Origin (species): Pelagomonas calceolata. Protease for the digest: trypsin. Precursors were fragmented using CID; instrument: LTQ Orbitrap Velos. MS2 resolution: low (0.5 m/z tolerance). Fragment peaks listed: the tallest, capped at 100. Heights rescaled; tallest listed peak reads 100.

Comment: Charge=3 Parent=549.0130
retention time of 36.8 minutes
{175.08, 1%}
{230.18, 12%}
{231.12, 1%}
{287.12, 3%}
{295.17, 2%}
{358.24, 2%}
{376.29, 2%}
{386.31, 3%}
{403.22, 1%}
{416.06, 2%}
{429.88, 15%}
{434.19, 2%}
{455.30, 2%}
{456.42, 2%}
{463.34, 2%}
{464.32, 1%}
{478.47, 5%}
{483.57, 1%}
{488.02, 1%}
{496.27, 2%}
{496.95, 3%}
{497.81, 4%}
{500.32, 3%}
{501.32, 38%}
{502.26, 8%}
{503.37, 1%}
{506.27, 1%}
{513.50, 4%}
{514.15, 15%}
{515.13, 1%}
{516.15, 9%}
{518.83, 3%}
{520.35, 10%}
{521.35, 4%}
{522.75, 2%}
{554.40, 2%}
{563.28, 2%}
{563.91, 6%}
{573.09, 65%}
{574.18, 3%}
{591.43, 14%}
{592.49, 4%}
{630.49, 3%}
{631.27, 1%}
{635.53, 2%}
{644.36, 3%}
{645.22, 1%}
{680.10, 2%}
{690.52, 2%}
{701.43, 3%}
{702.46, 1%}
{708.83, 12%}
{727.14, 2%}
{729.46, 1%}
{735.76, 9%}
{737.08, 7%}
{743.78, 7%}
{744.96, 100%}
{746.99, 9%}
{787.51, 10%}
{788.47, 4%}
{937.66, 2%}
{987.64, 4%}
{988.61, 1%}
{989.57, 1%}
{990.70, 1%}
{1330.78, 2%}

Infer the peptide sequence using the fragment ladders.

The precursor has m/z 549.0130 and charge 3+, which gives a neutral mass of 1644.017 Da.

From a start of water plus a proton (19.018), the y ions read from the C-terminal end:
y1 376.29: +357.27 = K(+229.16)
y3 520.35: +144.06 = a gap, perhaps G + S
y4 591.43: +71.08 = A
y5 690.52: +99.09 = V
y6 787.51: +96.99 = P
The gap from the last y ion to the whole peptide (MH+) is 857.51, which corresponds to an unresolved gap

Beginning at a proton (1.007), read the b ions from the N-terminus:
b1 287.12: +286.11 = G with the terminal +229.16
b2 386.31: +99.19 = V
b3 501.32: +115.01 = D

The complement of y 787.51 lies 357.20 from b 501.32: K(+229.16)

Together the steps give (+229.16)-GVDK(+229.16)PVA(144.06 Da)K(+229.16), with each open stretch written as its mass.

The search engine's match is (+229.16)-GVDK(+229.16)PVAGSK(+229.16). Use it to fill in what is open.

The gap of 144.06 is GS, calculated 144.053.
Its calculated mass is 1644.018 Da, and the precursor gives 1644.017.

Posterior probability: 0.99
Peak labels: y1 +K(+229.16) (376.29), y3 +GS (520.35), y4 +A (591.43), y5 +V (690.52), y6 +P (787.51), y7^2 +K(+229.16) (573.09), y8^2 +D (630.49), y9^2 +V (680.10), b1 +(+229.16)-G (287.12), b2 +V (386.31), b3 +D (501.32), b4^2 +K(+229.16) (429.88), b5^2 +P (478.47), b6-H2O^2 (518.83), b7-H2O^2 (554.40), y3+i (521.35), y4+i (592.49), y6+i (788.47)